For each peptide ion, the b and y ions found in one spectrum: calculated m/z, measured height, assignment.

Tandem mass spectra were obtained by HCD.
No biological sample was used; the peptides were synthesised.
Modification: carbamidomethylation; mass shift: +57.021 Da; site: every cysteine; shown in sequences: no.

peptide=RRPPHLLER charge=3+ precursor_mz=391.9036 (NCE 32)
157.108=12% <b2^2>,175.119=100% <y1>,254.161=19% <b4^2>,304.162=7% <y2>,322.691=20% <b5^2>,
334.198=12% <y5^2>,379.233=20% <b6^2>,382.724=8% <y6^2>,417.246=34% <y3>,431.251=10% <y7^2>,
435.775=14% <b7^2>,500.296=24% <b8^2>,509.301=22% <y8^2>,530.330=61% <y4>,667.389=19% <y5>,
861.494=12% <y7>

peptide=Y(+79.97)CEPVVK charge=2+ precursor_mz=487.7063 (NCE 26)
147.113=69% <y1>,246.181=38% <y2>,345.250=7% <y3>,366.191=15% <y6^2>,404.068=55% <b2>,
442.302=100% <y4>,533.110=25% <b3>,571.345=73% <y5>,630.163=4% <b4>,729.231=13% <b5>,
731.376=32% <y6>,828.300=18% <b6>

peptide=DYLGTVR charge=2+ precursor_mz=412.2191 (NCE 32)
175.119=17% <y1>,274.187=3% <y2>,279.098=21% <b2>,375.235=6% <y3>,432.257=93% <y4>,
545.341=100% <y5>

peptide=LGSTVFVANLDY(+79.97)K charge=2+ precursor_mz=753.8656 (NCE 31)
147.113=4% <y1>,171.113=12% <b2>,258.145=5% <b3>,359.193=5% <b4>,390.142=26% <y2>,
458.261=5% <b5>,505.169=19% <y3>,605.329=1% <b6>,618.253=14% <y4>,732.296=25% <y5>,
803.333=65% <y6>,902.402=42% <y7>,1049.470=100% <y8>,1148.539=22% <y9>,1249.586=7% <y10>,
1336.618=4% <y11>,1393.640=5% <y12>